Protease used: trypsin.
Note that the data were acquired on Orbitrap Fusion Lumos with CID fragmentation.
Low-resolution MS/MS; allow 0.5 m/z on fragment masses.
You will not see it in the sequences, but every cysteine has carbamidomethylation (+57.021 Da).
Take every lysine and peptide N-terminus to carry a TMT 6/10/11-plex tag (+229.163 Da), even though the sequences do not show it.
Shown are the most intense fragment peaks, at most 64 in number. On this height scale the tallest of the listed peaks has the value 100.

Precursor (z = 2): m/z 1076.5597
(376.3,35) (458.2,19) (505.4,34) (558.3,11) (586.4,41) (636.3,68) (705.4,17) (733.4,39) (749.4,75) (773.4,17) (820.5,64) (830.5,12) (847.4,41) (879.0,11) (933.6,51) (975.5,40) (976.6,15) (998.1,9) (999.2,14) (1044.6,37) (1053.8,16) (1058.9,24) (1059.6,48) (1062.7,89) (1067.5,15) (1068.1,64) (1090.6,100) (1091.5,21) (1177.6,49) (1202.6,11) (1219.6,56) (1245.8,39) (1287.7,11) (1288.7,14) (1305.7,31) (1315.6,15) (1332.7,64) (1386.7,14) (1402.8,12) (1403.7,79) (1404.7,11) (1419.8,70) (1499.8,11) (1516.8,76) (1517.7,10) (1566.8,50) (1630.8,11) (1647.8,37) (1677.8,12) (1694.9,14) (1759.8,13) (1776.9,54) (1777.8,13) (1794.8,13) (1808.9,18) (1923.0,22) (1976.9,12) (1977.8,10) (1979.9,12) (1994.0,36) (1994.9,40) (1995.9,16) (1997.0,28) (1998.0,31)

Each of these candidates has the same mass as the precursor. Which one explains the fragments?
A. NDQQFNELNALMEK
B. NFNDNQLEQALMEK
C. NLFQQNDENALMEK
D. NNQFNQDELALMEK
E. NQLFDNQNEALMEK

Candidate D, NNQFNQDELALMEK. How many b and y ions match? 13 for A, 11 for B, 11 for C, 25 for D and 13 for E.

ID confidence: 99%
Interpreted peaks:
- y1, 376.3
- y2, 505.4
- y3, 636.3
- y4, 749.4
- y5, 820.5
- y6, 933.6
- y7, 1062.7
- y8, 1177.6
- y9, 1305.7
- y10, 1419.8
- y11, 1566.8
- y12, 1694.9
- y13, 1808.9
- b2, 458.2
- b3, 586.4
- b4, 733.4
- b5, 847.4
- b6, 975.5
- b7, 1090.6
- b8, 1219.6
- b9, 1332.7
- b10, 1403.7
- b11, 1516.8
- b12, 1647.8
- b13, 1776.9
- y9-H2O, 1287.7
- y9-NH3, 1288.7
- y10-NH3, 1402.8
- y12-NH3, 1677.8
- b5-NH3, 830.5
- b8-NH3, 1202.6
- b9-NH3, 1315.6
- b10-NH3, 1386.7
- b11-NH3, 1499.8
- b12-NH3, 1630.8
- b13-NH3, 1759.8
- a3, 558.3
- a4, 705.4
- precursor-H2O^2, 1067.5
- b6 13C, 976.6
- b7 13C, 1091.5
- b10 13C, 1404.7
- b11 13C, 1517.7
- b13 13C, 1777.8